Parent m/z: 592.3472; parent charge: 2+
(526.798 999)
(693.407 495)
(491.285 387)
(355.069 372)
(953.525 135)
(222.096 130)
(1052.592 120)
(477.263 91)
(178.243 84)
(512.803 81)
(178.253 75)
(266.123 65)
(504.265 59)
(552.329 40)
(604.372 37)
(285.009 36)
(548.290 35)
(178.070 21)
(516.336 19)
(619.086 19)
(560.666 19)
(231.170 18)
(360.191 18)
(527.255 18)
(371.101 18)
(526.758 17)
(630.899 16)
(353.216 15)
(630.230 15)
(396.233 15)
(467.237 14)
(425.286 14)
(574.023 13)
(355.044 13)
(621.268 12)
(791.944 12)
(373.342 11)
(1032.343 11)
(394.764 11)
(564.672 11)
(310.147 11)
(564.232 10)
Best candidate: RYFILPYVI
Posterior probability: 99%
Alternatives: none found
Precursor error: -0.2 ppm
Backbone bonds with an ion: 5 of 8
Measured neutral mass: 1182.680 Da
Order taken from the database: R1-F3, P6-Y7
Peaks accounted for:
231.170 → y2
360.191 → internal-PYV
467.237 → b3
477.263 → b7++
491.285 → y4
526.798 → b8++
604.372 → y5
693.407 → b5
953.525 → b7
1052.592 → b8

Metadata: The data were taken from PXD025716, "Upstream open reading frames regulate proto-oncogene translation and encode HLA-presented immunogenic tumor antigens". Species sampled: Homo sapiens. Recorded for this sample: material: CD34-enriched hematopoietic progenitor cells from mobilized blood; clinical group: benign (no hematological malignancy); extract: HLA class I peptides (W6/32 immunoaffinity); method: nano-LC-MS/MS, Orbitrap Fusion Lumos, CID, positive. Sample preparation did not include digestion with a protease. The fragmentation method was CID.